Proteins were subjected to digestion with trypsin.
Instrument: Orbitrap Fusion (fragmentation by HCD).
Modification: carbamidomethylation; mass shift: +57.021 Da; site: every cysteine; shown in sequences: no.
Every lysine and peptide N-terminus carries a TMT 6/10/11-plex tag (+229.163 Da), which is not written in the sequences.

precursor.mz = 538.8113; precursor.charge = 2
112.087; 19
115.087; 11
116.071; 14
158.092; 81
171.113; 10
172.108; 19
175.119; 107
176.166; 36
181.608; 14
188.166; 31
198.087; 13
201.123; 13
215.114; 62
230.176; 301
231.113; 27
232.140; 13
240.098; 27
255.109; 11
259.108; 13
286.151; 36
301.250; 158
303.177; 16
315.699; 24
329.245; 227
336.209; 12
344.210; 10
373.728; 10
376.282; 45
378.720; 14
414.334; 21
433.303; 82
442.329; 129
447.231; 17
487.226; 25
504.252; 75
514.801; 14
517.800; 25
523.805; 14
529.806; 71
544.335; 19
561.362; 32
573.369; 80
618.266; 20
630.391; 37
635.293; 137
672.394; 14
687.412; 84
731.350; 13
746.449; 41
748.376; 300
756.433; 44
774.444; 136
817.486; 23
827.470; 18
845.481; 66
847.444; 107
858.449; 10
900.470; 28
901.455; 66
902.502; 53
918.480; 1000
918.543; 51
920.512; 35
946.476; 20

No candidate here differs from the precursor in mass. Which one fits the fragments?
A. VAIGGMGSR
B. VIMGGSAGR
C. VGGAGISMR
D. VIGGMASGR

Option: B; peptide: VIMGGSAGR. Matched b and y ions per candidate: 4 for A, 15 for B, 4 for C and 9 for D.

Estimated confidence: 0.99
Labelled peaks: Imm-R-NH3 = 112.09; y1-NH3 = 158.09; y1 = 175.12; y2-NH3 = 215.11; y2 = 232.14; y3-NH3 = 286.15; a1 = 301.25; y3 = 303.18; b1 = 329.25; a2 = 414.33; b2 = 442.33; y5 = 447.23; y6-NH3 = 487.23; y6 = 504.25; prec-H2O++ = 529.81; b3 = 573.37; y7-NH3 = 618.27; b4 = 630.39; y7 = 635.29; b5 = 687.41; y8-NH3 = 731.35; a6 = 746.45; y8 = 748.38; b6-H2O = 756.43; b6 = 774.44; a7 = 817.49; b7-H2O = 827.47; b7 = 845.48; b8 = 902.50